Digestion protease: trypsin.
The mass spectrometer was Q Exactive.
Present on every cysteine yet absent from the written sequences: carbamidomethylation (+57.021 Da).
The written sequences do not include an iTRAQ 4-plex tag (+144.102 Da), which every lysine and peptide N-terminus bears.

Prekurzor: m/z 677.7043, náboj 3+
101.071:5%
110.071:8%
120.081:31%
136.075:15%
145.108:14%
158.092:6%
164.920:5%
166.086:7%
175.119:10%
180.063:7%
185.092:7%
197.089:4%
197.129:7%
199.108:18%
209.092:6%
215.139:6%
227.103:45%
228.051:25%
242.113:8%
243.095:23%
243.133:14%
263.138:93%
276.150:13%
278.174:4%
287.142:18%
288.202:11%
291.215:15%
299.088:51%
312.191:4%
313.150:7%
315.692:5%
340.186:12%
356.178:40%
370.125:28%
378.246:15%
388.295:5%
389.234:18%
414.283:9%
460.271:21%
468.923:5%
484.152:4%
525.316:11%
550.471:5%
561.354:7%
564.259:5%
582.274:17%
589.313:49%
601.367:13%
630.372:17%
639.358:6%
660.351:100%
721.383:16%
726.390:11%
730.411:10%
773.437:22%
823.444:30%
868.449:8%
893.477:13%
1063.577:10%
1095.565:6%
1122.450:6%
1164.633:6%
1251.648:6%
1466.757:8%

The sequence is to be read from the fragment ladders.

The precursor appears at m/z 677.7043 with charge 3+; its neutral mass is 2030.091 Da.

y series, C-terminal end first, starting from the mass of water plus a proton (19.018):
y1 291.215: +272.197 = K(+144.10)
y2 378.246: +87.031 = S
y3 525.316: +147.070 = F
y4 639.358: +114.042 = N
y5 726.390: +87.032 = S
y6 823.444: +97.054 = P
The whole peptide (MH+) lies 1207.65 above the last y ion, matching a gap that this step does not resolve

b ladder, starting at 1.007 for a proton, read from the N-terminus:
b? 414.283: +413.276 = a mass that would fit L/I + R, after taking off the terminal +144.10
b? 561.354: +147.071 = F
b? 721.383: +160.029 = C(+57.02)
b? 868.449: +147.066 = F

Joining the ladders at b 868.449 and y 823.444: 340.21 = a gap that this step does not resolve

These steps get as far as (413.276 Da)FCF(340.21 Da)PSNFSK, leaving the gaps open.

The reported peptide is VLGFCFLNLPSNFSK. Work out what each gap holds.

(+144.10)-VLG weighs 413.276, for the gap of 413.276.
LNL weighs 340.211, for the gap of 340.21.
Peptide mass: 2030.090 Da (calculated).

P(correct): 99%
Annotated peaks:
y1 291.215
y2 378.246
y3 525.316
y4 639.358
y5 726.390
y6 823.444
b3 414.283
b4 561.354
b5 721.383
b6 868.449
F immonium 120.081
intact tag 145.108